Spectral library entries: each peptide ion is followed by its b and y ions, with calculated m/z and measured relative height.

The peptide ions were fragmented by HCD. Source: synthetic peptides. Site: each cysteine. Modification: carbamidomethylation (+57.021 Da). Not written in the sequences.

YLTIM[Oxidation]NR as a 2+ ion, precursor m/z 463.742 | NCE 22
m_z:650.3290; h:100; ann:y5,
m_z:277.1547; h:30; ann:b2,
m_z:549.2814; h:13; ann:y4,
m_z:763.4131; h:9; ann:y6,
m_z:436.1973; h:9; ann:y3,
m_z:325.6682; h:6; ann:y5(2+),
m_z:378.2024; h:5; ann:b3,
m_z:382.2102; h:5; ann:y6(2+),
m_z:289.1619; h:2; ann:y2,
m_z:175.1190; h:1; ann:y1

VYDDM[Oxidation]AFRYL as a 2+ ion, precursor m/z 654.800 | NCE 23
m_z:1046.4612; h:100; ann:y8,
m_z:263.1390; h:29; ann:b2,
m_z:605.2659; h:26; ann:y9(2+),
m_z:451.2664; h:23; ann:y3,
m_z:931.4342; h:21; ann:y7,
m_z:669.3719; h:19; ann:y5,
m_z:1014.4349; h:18; ann:b8,
m_z:1209.5245; h:17; ann:y9,
m_z:598.3348; h:16; ann:y4,
m_z:295.1652; h:16; ann:y2,
m_z:816.4073; h:13; ann:y6,
m_z:589.2527; h:11; ann:b9(2+),
m_z:507.7211; h:11; ann:b8(2+),
m_z:378.1660; h:10; ann:b3,
m_z:493.1929; h:7; ann:b4,
m_z:711.2654; h:6; ann:b6,
m_z:858.3339; h:5; ann:b7,
m_z:523.7342; h:5; ann:y8(2+),
m_z:640.2283; h:4; ann:b5,
m_z:1177.4983; h:3; ann:b9,
m_z:132.1019; h:2; ann:y1,
m_z:408.7073; h:1; ann:y6(2+),
m_z:466.2207; h:1; ann:y7(2+)

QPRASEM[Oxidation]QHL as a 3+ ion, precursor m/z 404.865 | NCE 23
m_z:544.2548; h:100; ann:y4,
m_z:542.7639; h:49; ann:y9(2+),
m_z:269.1608; h:39; ann:y2,
m_z:397.2194; h:34; ann:y3,
m_z:132.1019; h:28; ann:y1,
m_z:272.6310; h:24; ann:y4(2+),
m_z:673.2974; h:17; ann:y5,
m_z:541.2458; h:17; ann:b9(2+)

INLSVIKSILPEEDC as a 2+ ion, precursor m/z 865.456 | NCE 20
m_z:649.2134; h:100; ann:y5,
m_z:1081.6980; h:61; ann:b10,
m_z:762.2974; h:16; ann:y6,
m_z:968.6139; h:11; ann:b9,
m_z:294.0754; h:9; ann:y2,
m_z:1203.5925; h:8; ann:y10,
m_z:228.1343; h:7; ann:b2,
m_z:1090.5085; h:6; ann:y9,
m_z:179.0485; h:6; ann:y1,
m_z:527.3188; h:5; ann:b5,
m_z:1436.8359; h:5; ann:b13,
m_z:640.4028; h:4; ann:b6,
m_z:423.1180; h:4; ann:y3,
m_z:1389.6930; h:3; ann:y12,
m_z:962.4135; h:3; ann:y8,
m_z:1307.7933; h:3; ann:b12,
m_z:855.5298; h:3; ann:b8,
m_z:776.4351; h:3; ann:b14(2+),
m_z:341.2183; h:3; ann:b3,
m_z:1551.8628; h:2; ann:b14,
m_z:1302.6610; h:2; ann:y11,
m_z:428.2504; h:2; ann:b4,
m_z:768.4978; h:2; ann:b7,
m_z:1502.7771; h:2; ann:y13,
m_z:751.8922; h:2; ann:y13(2+),
m_z:718.9216; h:1; ann:b13(2+),
m_z:552.1606; h:1; ann:y4

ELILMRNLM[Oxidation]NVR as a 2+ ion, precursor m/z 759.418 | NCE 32
m_z:243.1339; h:100; ann:b2,
m_z:694.8969; h:98; ann:y11(2+),
m_z:175.1190; h:91; ann:y1,
m_z:356.2180; h:51; ann:b3,
m_z:762.3927; h:18; ann:y6,
m_z:388.2303; h:16; ann:y3,
m_z:756.4437; h:16; ann:b6,
m_z:469.3021; h:15; ann:b4,
m_z:274.1874; h:14; ann:y2,
m_z:983.5707; h:13; ann:b8,
m_z:870.4866; h:12; ann:b7,
m_z:1343.7174; h:12; ann:b11,
m_z:1244.6489; h:7; ann:b10,
m_z:1130.6061; h:7; ann:b9,
m_z:535.2657; h:5; ann:y4,
m_z:648.3497; h:5; ann:y5,
m_z:600.3425; h:5; ann:b5,
m_z:565.8066; h:4; ann:b9(2+),
m_z:638.3549; h:3; ann:y10(2+),
m_z:672.3623; h:3; ann:b11(2+),
m_z:525.2708; h:3; ann:y8(2+),
m_z:492.2890; h:3; ann:b8(2+),
m_z:622.8281; h:3; ann:b10(2+),
m_z:581.8128; h:3; ann:y9(2+)

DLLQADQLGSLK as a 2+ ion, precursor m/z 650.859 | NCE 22
m_z:536.8035; h:100; ann:y10(2+),
m_z:229.1183; h:91; ann:b2,
m_z:831.4570; h:79; ann:y8,
m_z:959.5156; h:64; ann:y9,
m_z:342.2024; h:59; ann:b3,
m_z:760.4199; h:35; ann:y7,
m_z:480.2614; h:27; ann:y9(2+),
m_z:404.2504; h:23; ann:y4,
m_z:470.2609; h:22; ann:b4,
m_z:541.2980; h:18; ann:b5,
m_z:1072.5997; h:14; ann:y10,
m_z:347.2289; h:12; ann:y3,
m_z:517.3344; h:10; ann:y5,
m_z:645.3930; h:9; ann:y6,
m_z:147.1128; h:8; ann:y1,
m_z:260.1969; h:6; ann:y2,
m_z:897.4677; h:6; ann:b8,
m_z:954.4891; h:3; ann:b9,
m_z:656.3250; h:3; ann:b6,
m_z:784.3835; h:3; ann:b7,
m_z:593.3455; h:3; ann:y11(2+),
m_z:1041.5211; h:2; ann:b10,
m_z:1154.6052; h:1; ann:b11,
m_z:380.7136; h:1; ann:y7(2+)

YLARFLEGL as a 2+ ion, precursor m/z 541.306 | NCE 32
m_z:805.4567; h:100; ann:y7,
m_z:893.4880; h:50; ann:b7,
m_z:189.1234; h:35; ann:y2,
m_z:132.1019; h:30; ann:y1,
m_z:950.5094; h:27; ann:b8,
m_z:918.5407; h:26; ann:y8,
m_z:764.4454; h:24; ann:b6,
m_z:277.1547; h:11; ann:b2,
m_z:651.3613; h:10; ann:b5,
m_z:504.2929; h:10; ann:b4,
m_z:734.4196; h:8; ann:y6,
m_z:318.1660; h:2; ann:y3,
m_z:326.1843; h:1; ann:b5(2+),
m_z:447.2476; h:1; ann:b7(2+),
m_z:348.1918; h:1; ann:b3,
m_z:475.7584; h:1; ann:b8(2+),
m_z:578.3184; h:1; ann:y5,
m_z:431.2500; h:1; ann:y4,
m_z:252.6501; h:1; ann:b4(2+)

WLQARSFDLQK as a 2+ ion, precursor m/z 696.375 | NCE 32
m_z:1004.4948; h:100; ann:b8,
m_z:147.1128; h:41; ann:y1,
m_z:1117.5789; h:38; ann:b9,
m_z:388.2554; h:28; ann:y3,
m_z:1245.6375; h:27; ann:b10,
m_z:1092.5796; h:26; ann:y9,
m_z:300.1707; h:17; ann:b2,
m_z:275.1714; h:16; ann:y2,
m_z:964.5211; h:12; ann:y8,
m_z:603.3355; h:12; ann:y10(2+),
m_z:502.7511; h:12; ann:b8(2+),
m_z:546.7935; h:10; ann:y9(2+),
m_z:1205.6637; h:7; ann:y10,
m_z:428.2292; h:6; ann:b3,
m_z:655.3674; h:6; ann:b5,
m_z:559.2931; h:5; ann:b9(2+),
m_z:889.4679; h:5; ann:b7,
m_z:737.3828; h:3; ann:y6,
m_z:893.4839; h:3; ann:y7,
m_z:623.3224; h:3; ann:b10(2+),
m_z:742.3995; h:2; ann:b6,
m_z:650.3508; h:2; ann:y5,
m_z:499.2664; h:1; ann:b4,
m_z:482.7642; h:1; ann:y8(2+)

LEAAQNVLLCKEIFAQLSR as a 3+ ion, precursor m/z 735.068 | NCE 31
m_z:981.0355; h:100; ann:y17(2+),
m_z:243.1339; h:83; ann:b2,
m_z:721.3992; h:43; ann:y6,
m_z:945.5169; h:36; ann:y16(2+),
m_z:314.1711; h:28; ann:b3,
m_z:845.9691; h:25; ann:y14(2+),
m_z:909.9984; h:23; ann:y15(2+),
m_z:739.4134; h:23; ann:y12(2+),
m_z:963.5258; h:22; ann:y8,
m_z:834.4832; h:21; ann:y7,
m_z:574.3307; h:19; ann:y5,
m_z:1251.6514; h:19; ann:y10,
m_z:1045.5568; h:19; ann:y18(2+),
m_z:626.3293; h:15; ann:y10(2+),
m_z:1364.7355; h:12; ann:y11,
m_z:682.8714; h:12; ann:y11(2+),
m_z:1091.6207; h:12; ann:y9,
m_z:788.9476; h:11; ann:y13(2+),
m_z:503.2936; h:10; ann:y4,
m_z:1477.8196; h:8; ann:y12,
m_z:375.2350; h:7; ann:y3,
m_z:262.1510; h:6; ann:y2,
m_z:175.1190; h:5; ann:y1,
m_z:546.3140; h:5; ann:y9(2+),
m_z:726.3781; h:4; ann:b7,
m_z:385.2082; h:3; ann:b4,
m_z:685.3608; h:3; ann:b12(2+),
m_z:839.4622; h:2; ann:b8,
m_z:513.2667; h:1; ann:b5,
m_z:952.5462; h:1; ann:b9,
m_z:1240.6719; h:1; ann:b11,
m_z:1369.7144; h:1; ann:b12,
m_z:361.2032; h:1; ann:y6(2+)

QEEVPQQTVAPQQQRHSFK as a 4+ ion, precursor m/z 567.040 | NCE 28
m_z:713.8811; h:100; ann:y12(2+),
m_z:663.3573; h:79; ann:y11(2+),
m_z:613.8231; h:68; ann:y10(2+),
m_z:578.3045; h:67; ann:y9(2+),
m_z:486.2195; h:58; ann:b4,
m_z:777.9104; h:48; ann:y13(2+),
m_z:593.9798; h:22; ann:y15(3+),
m_z:387.1510; h:15; ann:b3,
m_z:583.2722; h:13; ann:b5,
m_z:711.3308; h:13; ann:b6,
m_z:258.1085; h:7; ann:b2,
m_z:147.1128; h:6; ann:y1,
m_z:1155.6018; h:5; ann:y9,
m_z:529.7781; h:4; ann:y8(2+),
m_z:940.4371; h:3; ann:b8,
m_z:381.2133; h:3; ann:y3,
m_z:802.4318; h:3; ann:y6,
m_z:385.8721; h:3; ann:y9(3+),
m_z:890.4661; h:3; ann:y15(2+)

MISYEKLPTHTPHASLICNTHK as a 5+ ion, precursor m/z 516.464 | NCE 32
m_z:659.2930; h:100; ann:y5,
m_z:772.3770; h:42; ann:y6,
m_z:245.1318; h:41; ann:b2,
m_z:571.9545; h:39; ann:y15(3+),
m_z:639.3246; h:38; ann:y11(2+),
m_z:857.4281; h:34; ann:y15(2+),
m_z:499.2623; h:33; ann:y4,
m_z:147.1128; h:27; ann:y1,
m_z:590.7982; h:25; ann:y10(2+),
m_z:284.1717; h:24; ann:y2,
m_z:972.4931; h:20; ann:y8,
m_z:522.2687; h:18; ann:y9(2+),
m_z:695.3617; h:17; ann:y18(3+),
m_z:386.6922; h:16; ann:y6(2+),
m_z:330.1501; h:14; ann:y5(2+),
m_z:885.4611; h:13; ann:y7,
m_z:778.7268; h:13; ann:y20(3+),
m_z:1043.5303; h:12; ann:y9,
m_z:385.2194; h:12; ann:y3,
m_z:758.3779; h:12; ann:y13(2+),
m_z:689.8484; h:11; ann:y12(2+),
m_z:443.2342; h:10; ann:y7(2+),
m_z:652.3475; h:10; ann:y17(3+),
m_z:426.5522; h:9; ann:y11(3+),
m_z:609.6492; h:9; ann:y16(3+),
m_z:505.9210; h:9; ann:y13(3+),
m_z:913.9702; h:8; ann:y16(2+),
m_z:486.7502; h:8; ann:y8(2+),
m_z:332.1638; h:8; ann:b3,
m_z:1277.6420; h:8; ann:y11,
m_z:808.9017; h:7; ann:y14(2+),
m_z:539.6036; h:7; ann:y14(3+),
m_z:749.7161; h:7; ann:y19(3+),
m_z:752.3647; h:4; ann:b6,
m_z:394.2012; h:4; ann:y10(3+),
m_z:460.2347; h:4; ann:y12(3+),
m_z:865.4488; h:3; ann:b7,
m_z:565.2838; h:3; ann:b15(3+),
m_z:811.3998; h:3; ann:b21(3+),
m_z:978.0176; h:3; ann:y17(2+),
m_z:600.8077; h:3; ann:b10(2+),
m_z:640.6731; h:2; ann:b17(3+),
m_z:1180.5891; h:2; ann:y10,
m_z:532.2783; h:2; ann:b9(2+),
m_z:250.1348; h:2; ann:y4(2+),
m_z:960.5060; h:2; ann:b17(2+),
m_z:651.3315; h:2; ann:b11(2+)

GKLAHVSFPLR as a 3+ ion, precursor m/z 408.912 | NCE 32
m_z:619.3562; h:100; ann:y5,
m_z:718.4246; h:48; ann:y6,
m_z:385.2558; h:40; ann:y3,
m_z:507.3038; h:31; ann:b5,
m_z:175.1190; h:27; ann:y1,
m_z:428.2454; h:26; ann:y7(2+),
m_z:532.3242; h:24; ann:y4,
m_z:186.1237; h:13; ann:b2,
m_z:254.1555; h:12; ann:b5(2+),
m_z:463.7640; h:7; ann:y8(2+),
m_z:193.1315; h:7; ann:y3(2+),
m_z:520.3060; h:6; ann:y9(2+),
m_z:855.4835; h:6; ann:y7,
m_z:288.2030; h:5; ann:y2,
m_z:370.2449; h:3; ann:b4,
m_z:299.2078; h:3; ann:b3,
m_z:347.2057; h:2; ann:b7(2+),
m_z:266.6657; h:2; ann:y4(2+),
m_z:693.4042; h:2; ann:b7,
m_z:926.5207; h:2; ann:y8,
m_z:606.3722; h:1; ann:b6,
m_z:303.6897; h:1; ann:b6(2+),
m_z:310.1818; h:1; ann:y5(2+)

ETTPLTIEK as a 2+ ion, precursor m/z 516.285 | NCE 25
m_z:350.7156; h:100; ann:y6(2+),
m_z:700.4240; h:96; ann:y6,
m_z:801.4716; h:27; ann:y7,
m_z:401.2395; h:25; ann:y7(2+),
m_z:490.2871; h:24; ann:y4,
m_z:603.3712; h:10; ann:y5,
m_z:389.2395; h:9; ann:y3,
m_z:231.0975; h:8; ann:b2,
m_z:147.1128; h:8; ann:y1,
m_z:276.1554; h:8; ann:y2,
m_z:902.5193; h:2; ann:y8,
m_z:332.1452; h:1; ann:b3